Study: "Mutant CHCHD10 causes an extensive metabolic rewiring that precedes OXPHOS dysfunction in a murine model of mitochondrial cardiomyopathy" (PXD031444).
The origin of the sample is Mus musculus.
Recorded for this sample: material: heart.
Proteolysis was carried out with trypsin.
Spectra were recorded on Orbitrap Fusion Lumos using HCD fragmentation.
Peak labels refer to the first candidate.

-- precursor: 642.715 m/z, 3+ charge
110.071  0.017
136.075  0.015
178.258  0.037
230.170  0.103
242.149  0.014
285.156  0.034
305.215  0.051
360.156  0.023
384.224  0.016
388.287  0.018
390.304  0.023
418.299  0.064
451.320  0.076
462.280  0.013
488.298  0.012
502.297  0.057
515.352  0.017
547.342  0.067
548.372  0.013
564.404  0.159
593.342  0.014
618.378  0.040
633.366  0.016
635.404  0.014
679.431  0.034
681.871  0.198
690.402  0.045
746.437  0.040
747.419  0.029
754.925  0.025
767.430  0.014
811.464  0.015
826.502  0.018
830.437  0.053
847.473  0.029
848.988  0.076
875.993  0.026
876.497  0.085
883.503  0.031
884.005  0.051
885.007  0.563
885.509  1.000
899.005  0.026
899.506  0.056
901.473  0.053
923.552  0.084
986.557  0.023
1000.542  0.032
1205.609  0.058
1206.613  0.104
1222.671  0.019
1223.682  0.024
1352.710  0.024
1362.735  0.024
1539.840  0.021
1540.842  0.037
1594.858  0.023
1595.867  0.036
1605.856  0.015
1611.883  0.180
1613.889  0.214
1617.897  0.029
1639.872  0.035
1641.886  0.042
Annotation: y1 +K[TMTpro] = 451.320 | y2 +L = 564.404 | y3 +D = 679.431 | y4 +F = 826.502 | y5 +P = 923.552 | y5²⁺ = 462.280 | y9²⁺ = 690.402 | y10²⁺ +E = 754.925 | b1 +[TMTpro]-L = 418.299 | b2 +E = 547.342 | b3 +A = 618.378 | b4 +Q = 746.437 | b6²⁺ +TR = 502.297 | b9 +PFD = 1362.735 | b9²⁺ = 681.871 | b6-NH3 = 986.557 | a1 = 390.304 | internal PFD = 360.156 | whole tag = 305.215
Proposed sequence: [TMTpro]-LEAQTRPFDLK[TMTpro]
Reliability: 0.99
Mods: a TMTpro tag on the N-terminus and a TMTpro tag on K11; Elemental formula: C75[13C]14H146N18[15N]4O24; Theoretical neutral mass: 1925.1231 Da; Matched intensity: 24%; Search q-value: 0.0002; Taxon: Mus musculus; Observed mass: 1925.123 Da